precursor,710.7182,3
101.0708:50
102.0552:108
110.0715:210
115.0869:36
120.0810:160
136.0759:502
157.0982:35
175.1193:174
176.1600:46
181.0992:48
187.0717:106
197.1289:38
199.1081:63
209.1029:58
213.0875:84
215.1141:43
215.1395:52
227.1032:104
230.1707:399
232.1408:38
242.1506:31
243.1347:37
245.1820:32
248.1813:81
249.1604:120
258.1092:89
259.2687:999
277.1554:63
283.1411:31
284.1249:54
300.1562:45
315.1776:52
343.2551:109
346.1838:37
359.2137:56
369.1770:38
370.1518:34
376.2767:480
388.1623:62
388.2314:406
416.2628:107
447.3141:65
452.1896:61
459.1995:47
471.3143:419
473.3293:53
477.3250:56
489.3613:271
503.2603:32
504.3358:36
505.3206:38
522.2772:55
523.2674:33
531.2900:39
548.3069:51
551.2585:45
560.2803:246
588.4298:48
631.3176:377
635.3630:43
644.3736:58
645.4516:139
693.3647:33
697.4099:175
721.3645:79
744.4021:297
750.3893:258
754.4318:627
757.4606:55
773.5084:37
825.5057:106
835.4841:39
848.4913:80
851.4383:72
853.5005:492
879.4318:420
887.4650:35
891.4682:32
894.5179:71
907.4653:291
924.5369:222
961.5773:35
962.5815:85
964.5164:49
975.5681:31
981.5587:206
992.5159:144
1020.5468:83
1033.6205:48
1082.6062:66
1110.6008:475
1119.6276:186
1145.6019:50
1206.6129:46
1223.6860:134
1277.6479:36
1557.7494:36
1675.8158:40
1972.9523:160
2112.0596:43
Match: [+229.1629]-LQPEGVAGELYIAGDGVGR
Probability: 0.99
Close rivals: nothing close
PTMs: a TMT 6/10/11-plex tag on the N-terminus; Elemental formula: C91[13C]4H153N24[15N]O30; Mass error: +0.4 ppm; Explained intensity: 54%; Cleavages seen: 16 of 18; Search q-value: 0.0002; Protein: Surfactin synthase subunit 1 (srfAA, P27206); Taxon: Bacillus subtilis; Residues whose order the peaks leave open: P3-E4, G16-V17
Matched peaks:
- y1, 175.1193
- y2, 232.1408
- y4, 388.2314
- y5, 503.2603
- y6, 560.2803
- y7, 631.3176
- y8, 744.4021
- y9, 907.4653
- y10, 1020.5468
- y12, 1206.6129
- y13, 1277.6479
- b1, 343.2551
- b2, 471.3143
- b4, 697.4099
- b5, 754.4318
- b6, 853.5005
- b7, 924.5369
- b8, 981.5587
- b9, 1110.6008
- b10, 1223.6860
- y2-NH3, 215.1141
- b6-H2O, 835.4841
- a6, 825.5057
- a9, 1082.6062
- internal GV, 157.0982
- internal EG, 187.0717
- internal PE-CO, 199.1081
- internal EL-CO, 215.1395
- internal PE, 227.1032
- internal IAG, 242.1506
- internal EL, 243.1347
- internal LY-CO, 249.1604
- internal AGE, 258.1092
- internal LY, 277.1554
- internal PEG, 284.1249
- internal GEL, 300.1562
- immonium Q, 101.0708
- immonium E, 102.0552
- immonium Y, 136.0759
- whole tag, 230.1707

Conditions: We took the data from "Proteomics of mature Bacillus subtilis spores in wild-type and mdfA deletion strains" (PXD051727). The sample comes from Bacillus subtilis PY79. Conditions of this sample: strain: PY79; material: mature spores; extract: high pH reversed-phase peptide fraction; fraction: 2. Proteins were subjected to digestion with trypsin. Spectrometer: Orbitrap Fusion.